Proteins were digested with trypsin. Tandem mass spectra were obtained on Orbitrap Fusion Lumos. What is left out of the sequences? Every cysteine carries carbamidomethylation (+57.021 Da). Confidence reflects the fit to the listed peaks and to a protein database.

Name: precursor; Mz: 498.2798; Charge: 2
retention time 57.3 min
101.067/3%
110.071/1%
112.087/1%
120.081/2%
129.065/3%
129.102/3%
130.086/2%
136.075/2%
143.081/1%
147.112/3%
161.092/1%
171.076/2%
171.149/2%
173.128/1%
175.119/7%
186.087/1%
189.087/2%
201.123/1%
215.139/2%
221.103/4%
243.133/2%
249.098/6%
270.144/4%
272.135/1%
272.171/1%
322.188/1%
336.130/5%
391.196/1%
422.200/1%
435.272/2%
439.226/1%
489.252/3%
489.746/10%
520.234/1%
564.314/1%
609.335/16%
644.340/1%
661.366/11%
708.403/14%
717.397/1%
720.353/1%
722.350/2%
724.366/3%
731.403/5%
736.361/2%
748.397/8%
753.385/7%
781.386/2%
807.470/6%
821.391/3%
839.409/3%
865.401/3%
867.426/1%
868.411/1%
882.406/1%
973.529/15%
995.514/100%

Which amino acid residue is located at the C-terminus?
Residue: arginine (R).

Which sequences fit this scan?
STVVGLYTR (high)

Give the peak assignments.
y1 175.12, y3 439.23, y5 609.34, y6 708.40, y7 807.47, b2 189.09, y3-NH3 422.20, b2-H2O 171.08, b3-H2O 270.14, a2 161.09, R-NH3 immonium 112.09, Y immonium 136.08

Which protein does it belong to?
Serpin domain-containing protein (g.34922, A0A1B6FTW1, Cuerna arida), residues 96 to 104 (not unique: other genes encoding it, 1).